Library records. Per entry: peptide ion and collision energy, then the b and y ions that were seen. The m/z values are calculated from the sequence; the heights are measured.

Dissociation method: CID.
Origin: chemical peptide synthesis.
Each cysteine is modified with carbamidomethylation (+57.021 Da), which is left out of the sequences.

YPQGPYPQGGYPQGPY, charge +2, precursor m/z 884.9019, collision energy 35
279.134 43 y(2)
336.155 80 y(3)
389.182 4 b(3)
446.203 8 b(4)
464.214 5 y(4)
543.256 28 b(5)
561.267 712 y(5)
706.320 151 b(6)
724.330 41 y(6)
781.352 20 y(7)
803.372 22 b(7)
838.373 86 y(8)
931.431 84 b(8)
966.432 8 y(9)
988.452 29 b(9)
1045.474 39 b(10)
1063.484 161 y(10)
1208.537 999 b(11)
1226.548 1 y(11)
1305.590 9 b(12)
1323.600 4 y(12)
1380.622 24 y(13)
1433.648 167 b(13)
1490.670 128 b(14)

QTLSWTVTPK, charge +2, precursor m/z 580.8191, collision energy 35
230.114 81 b(2)
244.166 234 y(2)
273.168 3 y(5) 2+
343.198 40 b(3)
345.213 504 y(3)
366.208 6 y(6) 2+
409.724 28 y(7) 2+
430.230 31 b(4)
444.282 122 y(4)
466.266 136 y(8) 2+
516.790 30 y(9) 2+
545.329 999 y(5)
616.309 14 b(5)
717.357 20 b(6)
731.409 389 y(6)
816.425 30 b(7)
818.441 322 y(7)
917.473 44 b(8)
931.525 234 y(8)
1014.525 42 b(9)
1032.572 40 y(9)

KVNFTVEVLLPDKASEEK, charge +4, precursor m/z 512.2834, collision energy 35
147.113 7 y(1)
171.610 4 b(3) 2+
203.103 1 y(3) 2+
228.171 12 b(2)
231.126 4 y(6) 3+
245.145 8 b(4) 2+
269.468 9 y(7) 3+
276.155 28 y(2)
295.668 57 b(5) 2+
301.819 9 y(8) 3+
339.513 14 y(9) 3+
342.214 29 b(3)
345.203 48 b(6) 2+
377.208 28 y(10) 3+
403.698 14 y(7) 2+
405.198 13 y(3)
409.724 92 b(7) 2+
410.231 216 y(11) 3+
452.225 477 y(8) 2+
453.245 129 y(12) 3+
459.258 135 b(8) 2+
486.268 203 y(13) 3+
489.282 74 b(4)
492.230 44 y(4)
495.289 118 b(13) 3+
515.800 3 b(9) 2+
518.968 2 b(14) 3+
519.951 9 y(14) 3+
547.979 9 b(15) 3+
563.267 35 y(5)
565.309 524 y(10) 2+
568.973 15 y(15) 3+
572.342 261 b(10) 2+
590.330 149 b(5)
590.993 58 b(16) 3+
606.988 14 y(16) 3+
614.843 474 y(11) 2+
620.869 7 b(11) 2+
640.010 7 y(17) 3+
678.382 7 b(12) 2+
679.364 999 y(12) 2+
689.398 173 b(6)
691.362 26 y(6)
728.898 208 y(13) 2+
742.430 15 b(13) 2+
779.422 9 y(14) 2+
806.389 9 y(7)
818.441 104 b(7)
821.464 5 b(15) 2+
903.442 9 y(8)
917.509 30 b(8)
1016.526 3 y(9)
1030.593 11 b(9)
1143.677 1 b(10)

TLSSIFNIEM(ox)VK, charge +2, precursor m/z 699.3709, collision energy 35
215.139 54 b(2)
246.181 29 y(2)
302.171 33 b(3)
375.197 3 y(6) 2+
389.203 21 b(4)
393.217 141 y(3)
502.287 92 b(5)
505.273 28 y(8) 2+
522.259 281 y(4)
592.305 243 y(10) 2+
635.343 106 y(5)
648.847 9 y(11) 2+
649.356 64 b(6)
749.386 359 y(6)
763.398 20 b(7)
876.483 80 b(8)
896.455 999 y(7)
1005.525 48 b(9)
1009.539 95 y(8)
1096.571 113 y(9)
1152.561 38 b(10)
1183.603 357 y(10)
1251.629 89 b(11)
1296.687 1 y(11)

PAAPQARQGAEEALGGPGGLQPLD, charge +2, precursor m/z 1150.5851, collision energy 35
344.182 31 y(3)
465.246 22 b(5)
472.240 38 y(4)
536.283 10 b(6)
585.324 6 y(5)
603.797 8 b(12) 2+
639.315 7 b(13) 2+
642.346 11 y(6)
692.384 51 b(7)
695.857 6 b(14) 2+
699.367 8 y(7)
724.368 2 b(15) 2+
752.879 21 b(16) 2+
796.420 195 y(8)
801.405 9 b(17) 2+
820.442 103 b(8)
829.916 17 b(18) 2+
853.441 158 y(9)
858.427 42 b(19) 2+
877.464 41 b(9)
882.947 7 y(18) 2+
910.463 292 y(10)
914.969 45 b(20) 2+
948.501 86 b(10)
978.998 999 b(21) 2+
982.495 11 y(20) 2+
1023.547 126 y(11)
1027.524 29 b(22) 2+
1066.540 162 y(22) 2+
1077.544 148 b(11)
1094.584 110 y(12)
1206.586 150 b(12)
1223.627 72 y(13)
1277.623 179 b(13)
1352.669 31 y(14)
1390.707 480 b(14)
1447.729 211 b(15)
1480.728 23 y(16)
1504.750 210 b(16)
1601.803 6 b(17)
1608.786 11 y(17)
1658.824 30 b(18)
1715.846 21 b(19)
1764.887 10 y(18)
1828.930 135 b(20)
1835.925 15 y(19)
1956.989 76 b(21)
1963.983 1 y(20)

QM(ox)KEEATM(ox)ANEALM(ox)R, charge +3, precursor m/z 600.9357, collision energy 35
175.119 32 y(1)
202.602 9 b(3) 2+
218.123 14 y(3) 2+
253.641 51 y(4) 2+
267.123 24 b(4) 2+
276.101 77 b(2)
318.163 23 y(5) 2+
322.154 259 y(2)
367.163 88 b(6) 2+
375.184 65 y(6) 2+
404.196 59 b(3)
410.703 202 y(7) 2+
417.687 58 b(7) 2+
435.238 577 y(3)
484.220 437 y(8) 2+
491.204 340 b(8) 2+
506.276 999 y(4)
526.723 300 b(9) 2+
533.239 53 b(4)
534.744 399 y(9) 2+
570.263 408 y(10) 2+
635.318 755 y(5)
648.266 367 b(11) 2+
662.281 102 b(5)
683.784 239 b(12) 2+
699.305 48 y(12) 2+
733.319 204 b(6)
740.326 157 b(13) 2+
749.361 707 y(6)
763.353 242 y(13) 2+
813.844 101 b(14) 2+
820.398 840 y(7)
834.366 112 b(7)
836.871 80 y(14) 2+
967.434 168 y(8)
981.402 25 b(8)
1052.439 23 b(9)
1068.481 14 y(9)
1139.518 6 y(10)
1166.482 3 b(10)

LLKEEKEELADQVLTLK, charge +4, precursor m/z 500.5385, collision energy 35
147.113 5 y(1)
181.126 1 y(3) 2+
227.175 11 b(2)
237.668 54 y(4) 2+
247.822 2 b(6) 3+
260.197 15 y(2)
287.202 31 y(5) 2+
290.836 1 b(7) 3+
307.181 1 b(5) 2+
333.850 5 b(8) 3+
351.231 20 y(6) 2+
355.270 8 b(3)
361.245 143 y(3)
371.229 11 b(6) 2+
371.545 11 b(9) 3+
408.745 33 y(7) 2+
433.566 121 b(11) 3+
444.263 999 y(8) 2+
462.933 27 y(12) 3+
474.329 574 y(4)
476.252 335 b(12) 3+
484.313 30 b(4)
500.806 1 y(9) 2+
505.947 1 y(13) 3+
509.275 58 b(13) 3+
546.970 76 b(14) 3+
548.961 4 y(14) 3+
556.814 34 b(9) 2+
573.397 165 y(5)
580.652 33 b(15) 3+
591.660 11 y(15) 3+
592.332 132 b(10) 2+
613.356 10 b(5)
618.347 7 b(16) 3+
629.354 26 y(16) 3+
649.846 174 b(11) 2+
693.896 18 y(12) 2+
701.456 39 y(6)
713.875 876 b(12) 2+
741.451 2 b(6)
758.417 3 y(13) 2+
763.409 225 b(13) 2+
816.483 14 y(7)
819.951 8 b(14) 2+
870.475 5 b(15) 2+
870.493 5 b(7)
887.520 59 y(8)
999.536 1 b(8)
1112.620 1 b(9)
1183.657 1 b(10)
1298.684 1 b(11)

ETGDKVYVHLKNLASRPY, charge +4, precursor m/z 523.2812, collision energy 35
182.081 23 y(1)
218.121 1 y(3) 2+
231.098 19 b(2)
261.637 15 y(4) 2+
266.124 1 b(5) 2+
279.134 305 y(2)
288.119 14 b(3)
297.156 41 y(5) 2+
315.658 16 b(6) 2+
316.847 12 y(8) 3+
353.698 42 y(6) 2+
354.542 18 y(9) 3+
381.533 9 b(10) 3+
397.190 11 b(7) 2+
403.146 11 b(4)
410.719 23 y(7) 2+
424.231 28 b(11) 3+
435.235 95 y(3)
446.724 7 b(8) 2+
462.245 65 b(12) 3+
520.628 1 y(13) 3+
522.267 53 y(4)
531.241 198 b(5)
531.309 198 y(9) 2+
552.630 12 b(15) 3+
571.796 59 b(10) 2+
593.304 999 y(5)
599.838 542 y(10) 2+
604.664 55 b(16) 3+
630.309 22 b(6)
635.843 86 b(11) 2+
637.015 107 b(17) 3+
649.372 310 y(11) 2+
654.358 52 y(17) 3+
706.388 161 y(6)
730.904 145 y(12) 2+
749.407 23 b(13) 2+
780.438 20 y(13) 2+
784.925 15 b(14) 2+
793.373 18 b(7)
820.431 87 y(7)
828.441 6 b(15) 2+
844.486 2 y(14) 2+
892.441 24 b(8)
906.492 1 b(16) 2+
930.510 3 y(16) 2+
948.526 39 y(8)
981.034 1 y(17) 2+
1029.500 2 b(9)
1061.610 6 y(9)
1142.584 4 b(10)
1270.679 1 b(11)